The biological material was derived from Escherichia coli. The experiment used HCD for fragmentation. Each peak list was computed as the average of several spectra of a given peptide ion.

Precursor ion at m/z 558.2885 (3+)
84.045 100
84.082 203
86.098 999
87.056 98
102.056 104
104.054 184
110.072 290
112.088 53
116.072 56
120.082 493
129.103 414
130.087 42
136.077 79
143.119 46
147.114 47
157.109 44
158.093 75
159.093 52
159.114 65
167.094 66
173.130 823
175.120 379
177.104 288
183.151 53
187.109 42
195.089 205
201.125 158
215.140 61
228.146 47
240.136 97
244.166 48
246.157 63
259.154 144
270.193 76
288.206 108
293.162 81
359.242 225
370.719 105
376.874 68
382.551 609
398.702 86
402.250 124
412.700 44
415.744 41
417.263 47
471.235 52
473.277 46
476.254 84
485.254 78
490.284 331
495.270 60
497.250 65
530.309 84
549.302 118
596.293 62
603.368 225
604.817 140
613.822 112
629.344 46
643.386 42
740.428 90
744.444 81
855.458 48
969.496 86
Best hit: M[Oxidation]VSLEKNDHLMLAR
How sure: confident, 99%
Molecular formula: C70H121N21O22S2
Calculated mass: 1671.8436 Da
Source protein: Glucose-1-phosphate adenylyltransferase (glgC, P0A6V1)
Residues: 1-14
Fragment assignments:
84.045 100 imm(E-H2O)
84.082 203 imm(K-NH3)
86.098 999 imm(L/I)
87.056 98 imm(N)
102.056 104 imm(E)
104.054 184 imm(M)
110.072 290 imm(H)
112.088 53 imm(R-NH3)
116.072 56 unknown
120.082 493 unknown
129.103 414 unknown
130.087 42 unknown
136.077 79 unknown
143.119 46 unknown
147.114 47 unknown
157.109 44 y_1-H2O
158.093 75 y_1-NH3
159.093 52 unknown
159.114 65 unknown
167.094 66 unknown
173.130 823 unknown
175.120 379 y_1
177.104 288 unknown
183.151 53 unknown
187.109 42 unknown
195.089 205 unknown
201.125 158 unknown
215.140 61 unknown
228.146 47 y_2-H2O
240.136 97 unknown
244.166 48 unknown
246.157 63 y_2
259.154 144 unknown
270.193 76 unknown
288.206 108 unknown
293.162 81 unknown
359.242 225 y_3
370.719 105 y_6²⁺
376.874 68 unknown
382.551 609 unknown
398.702 86 unknown
402.250 124 unknown
412.700 44 unknown
415.744 41 unknown
417.263 47 unknown
471.235 52 unknown
473.277 46 unknown
476.254 84 y_12³⁺
485.254 78 y_8²⁺
490.284 331 y_4
495.270 60 unknown
497.250 65 unknown
530.309 84 unknown
549.302 118 y_9²⁺
596.293 62 unknown
603.368 225 y_5
604.817 140 y_10-H2O²⁺
613.822 112 y_10²⁺
629.344 46 unknown
643.386 42 unknown
740.428 90 y_6
744.444 81 unknown
855.458 48 y_7
969.496 86 y_8